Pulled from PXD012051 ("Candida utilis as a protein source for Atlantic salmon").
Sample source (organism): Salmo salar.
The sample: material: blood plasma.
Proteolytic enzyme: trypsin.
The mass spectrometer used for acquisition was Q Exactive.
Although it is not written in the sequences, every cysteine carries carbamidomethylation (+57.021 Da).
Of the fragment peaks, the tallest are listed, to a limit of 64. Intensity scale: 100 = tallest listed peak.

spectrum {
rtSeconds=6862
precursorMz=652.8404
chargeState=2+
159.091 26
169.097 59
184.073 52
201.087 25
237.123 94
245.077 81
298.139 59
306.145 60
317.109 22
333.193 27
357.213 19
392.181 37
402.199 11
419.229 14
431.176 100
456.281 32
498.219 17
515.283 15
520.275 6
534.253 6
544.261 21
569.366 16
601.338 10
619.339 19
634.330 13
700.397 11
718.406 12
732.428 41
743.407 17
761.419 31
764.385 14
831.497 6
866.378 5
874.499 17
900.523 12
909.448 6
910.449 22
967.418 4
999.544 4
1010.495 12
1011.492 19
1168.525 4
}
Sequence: [+43.0058]-VYLDKVLPAED
Probability: 0.90
Modified residues: carbamylation on the N-terminus
Elemental formula: C59H93N13O20
Theoretical neutral mass: 1303.6660 Da
Intensity explained: 47%
Bonds covered: 5 of 10
Protein's organism: Salmo salar
Order not shown by the fragments: V1-Y2, K5-V6, P8-D11
Peak assignments: 431.176 [y_4] | 544.261 [y_5 +L] | 999.544 [y_9] | 306.145 [b_2 +[+43.0058]-VY] | 419.229 [b_3 +L] | 534.253 [b_4 +D] | 761.419 [b_6 +KV] | 874.499 [b_7 +L] | 245.077 [y_2-18] | 743.407 [b_6-18] | 298.139 [int PAE] | 357.213 [int LDK] | 392.181 [int YLD] | 456.281 [int LDKV] | 520.275 [int YLDK]